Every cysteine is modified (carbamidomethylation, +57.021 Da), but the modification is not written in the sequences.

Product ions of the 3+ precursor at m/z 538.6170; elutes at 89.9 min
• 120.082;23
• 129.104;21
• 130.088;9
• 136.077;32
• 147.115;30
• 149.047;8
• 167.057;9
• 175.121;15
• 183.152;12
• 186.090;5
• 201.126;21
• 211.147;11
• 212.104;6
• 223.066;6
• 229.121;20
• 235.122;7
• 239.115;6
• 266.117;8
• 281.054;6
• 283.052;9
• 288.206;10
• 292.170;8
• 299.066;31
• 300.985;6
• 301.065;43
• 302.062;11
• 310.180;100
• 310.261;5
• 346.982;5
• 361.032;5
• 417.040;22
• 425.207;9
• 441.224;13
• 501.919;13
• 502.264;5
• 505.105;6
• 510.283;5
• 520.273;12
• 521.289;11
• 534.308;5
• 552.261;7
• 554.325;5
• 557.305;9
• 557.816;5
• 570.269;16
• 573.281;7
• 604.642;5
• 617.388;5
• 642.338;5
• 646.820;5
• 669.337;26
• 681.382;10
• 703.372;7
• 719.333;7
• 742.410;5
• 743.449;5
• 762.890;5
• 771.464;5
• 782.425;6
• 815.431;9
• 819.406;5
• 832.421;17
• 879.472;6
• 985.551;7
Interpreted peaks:
147.115,y1 +K
310.180,y2 +Y
441.224,y3 +M
570.269,y4 +E
669.337,y5 +V
782.425,y6 +I
211.147,b2 +LP
703.372,b6
832.421,b7 +E
129.104,y1-H2O
130.088,y1-NH3
292.170,y2-H2O
552.261,y4-H2O
183.152,a2
719.333,int(PIYSEE)
136.077,imm Y
Putative peptide: LPIYSEEIVEMYK (0.99)
Mods: none; Chemical formula: C75H116N14O23S; Calculated monoisotopic mass: 1612.8058 Da; Mass error: +14.4 ppm; Bonds covered: 8 of 12; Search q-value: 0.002; Taxon: Homo sapiens; Observed mass: 1612.829 Da; Specificity: one end was not made by the enzyme; Order not shown by the fragments: L1-P2, I3-E6

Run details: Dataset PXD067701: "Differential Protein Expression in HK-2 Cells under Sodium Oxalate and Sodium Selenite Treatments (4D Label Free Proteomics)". The sample was prepared from Homo sapiens. Experimental condition: strain: HK-2; material: cells. Digestion of the proteins employed trypsin. Instrument: Q Exactive (fragmentation by HCD).